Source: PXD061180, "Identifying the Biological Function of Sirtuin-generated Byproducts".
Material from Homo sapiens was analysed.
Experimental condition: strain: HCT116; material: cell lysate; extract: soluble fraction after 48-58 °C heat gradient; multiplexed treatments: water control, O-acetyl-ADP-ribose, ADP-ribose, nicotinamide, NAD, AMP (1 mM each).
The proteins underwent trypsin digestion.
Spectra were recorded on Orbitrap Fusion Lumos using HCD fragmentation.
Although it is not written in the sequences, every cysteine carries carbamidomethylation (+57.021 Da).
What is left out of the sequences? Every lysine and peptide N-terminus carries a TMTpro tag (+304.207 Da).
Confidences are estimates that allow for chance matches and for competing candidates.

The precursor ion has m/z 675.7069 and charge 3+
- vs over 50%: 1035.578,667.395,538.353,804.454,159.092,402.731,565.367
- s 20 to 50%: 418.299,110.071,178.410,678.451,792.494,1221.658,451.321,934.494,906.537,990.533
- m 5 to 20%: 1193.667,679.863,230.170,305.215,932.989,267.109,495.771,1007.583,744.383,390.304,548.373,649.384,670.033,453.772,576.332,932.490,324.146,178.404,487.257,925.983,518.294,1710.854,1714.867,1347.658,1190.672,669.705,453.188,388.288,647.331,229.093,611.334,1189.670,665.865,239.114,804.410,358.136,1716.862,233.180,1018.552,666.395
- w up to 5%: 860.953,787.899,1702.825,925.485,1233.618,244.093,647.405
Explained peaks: 451.321 y1; 538.353 y2; 667.395 y3; 804.454 y4; 402.731 y4++; 990.533 y5; 495.771 y5++; 1233.618 y7; 1347.658 y8; 804.410 y10++; 418.299 b1; 565.367 b2; 678.451 b3; 792.494 b4; 906.537 b5; 1035.578 b6; 1221.658 b7; 679.863 b8++; 744.383 b9++; 787.899 b10++; 649.384 y3-H2O; 487.257 y5-NH3++; 1018.552 b6-NH3; 390.304 a1; 1007.583 a6; 1193.667 a7; 669.705 precursor-H2O+++; 670.033 precursor-NH3+++; 229.093 int. NN; 239.114 int. HE-CO; 244.093 int. NE; 267.109 int. HE; 324.146 int. WH; 358.136 int. NNE; 453.188 int. EWH; 110.071 immonium H; 159.092 immonium W; 305.215 tag ion
Possible sequences: {"IFINNEWHESK": "almost certain, 99%"}
Molecular formula: C81[13C]14H143N19[15N]4O25
Precursor mass error: +0.6 ppm
Explained intensity: 79%
Backbone bonds with an ion: 10 of 10
From protein: Retinaldehyde dehydrogenase 3 (ALDH1A3, P47895)
Observed mass: 2024.099 Da